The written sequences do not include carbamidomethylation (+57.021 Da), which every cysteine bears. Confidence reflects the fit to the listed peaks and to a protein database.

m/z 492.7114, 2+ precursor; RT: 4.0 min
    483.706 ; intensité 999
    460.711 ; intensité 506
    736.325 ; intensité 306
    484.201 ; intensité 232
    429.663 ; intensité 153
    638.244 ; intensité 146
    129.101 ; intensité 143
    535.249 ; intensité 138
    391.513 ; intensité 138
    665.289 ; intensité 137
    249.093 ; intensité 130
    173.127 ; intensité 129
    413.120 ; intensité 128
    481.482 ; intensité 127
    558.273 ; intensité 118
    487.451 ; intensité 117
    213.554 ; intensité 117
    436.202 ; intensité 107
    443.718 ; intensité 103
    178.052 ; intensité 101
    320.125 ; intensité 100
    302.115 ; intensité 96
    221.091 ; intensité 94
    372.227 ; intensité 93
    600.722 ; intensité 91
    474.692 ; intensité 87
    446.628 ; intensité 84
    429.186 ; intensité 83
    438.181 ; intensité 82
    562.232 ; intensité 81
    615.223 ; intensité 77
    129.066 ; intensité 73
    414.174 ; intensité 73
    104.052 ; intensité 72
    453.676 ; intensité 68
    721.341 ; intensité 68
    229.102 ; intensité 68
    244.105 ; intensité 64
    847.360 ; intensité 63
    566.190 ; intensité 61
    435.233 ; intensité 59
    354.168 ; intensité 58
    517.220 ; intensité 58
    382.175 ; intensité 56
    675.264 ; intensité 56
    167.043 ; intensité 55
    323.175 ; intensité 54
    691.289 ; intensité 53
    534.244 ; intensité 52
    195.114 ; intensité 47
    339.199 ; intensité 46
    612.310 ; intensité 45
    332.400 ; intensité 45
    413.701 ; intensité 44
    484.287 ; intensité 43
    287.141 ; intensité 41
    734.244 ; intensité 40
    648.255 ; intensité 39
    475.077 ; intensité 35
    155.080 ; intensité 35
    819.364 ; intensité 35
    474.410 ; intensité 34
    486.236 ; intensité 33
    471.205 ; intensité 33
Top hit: M(ox)TAMDNASK
Estimated probability: 0.99
Modifications: oxidation on M1 | Formula: C37H65N11O16S2 | Calculated monoisotopic mass: 983.4052 Da | Precursor mass error: +3.1 ppm | Source protein: ATP synthase F(1) complex subunit gamma, mitochondrial (ATP5F1C, P36542) | Protein positions: 254-262 | Protein's organism: Homo sapiens
Fragment assignments:
104.052 imm. M
129.101 y1-18
221.091 a2
302.115 b3-18
320.125 b3
483.706 precursor-18^2
517.220 y5-17
534.244 y5
566.190 b5
648.255 y6-17
665.289 y6
734.244 b7-17
736.325 y7
819.364 y8-18

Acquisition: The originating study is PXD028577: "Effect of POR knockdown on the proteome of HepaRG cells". Species of origin: Homo sapiens. The sample: strain: HepaRG; material: differentiated HepaRG cells. The protease used was trypsin. Note that the instrument was 6550 iFunnel Q-TOF LC/MS.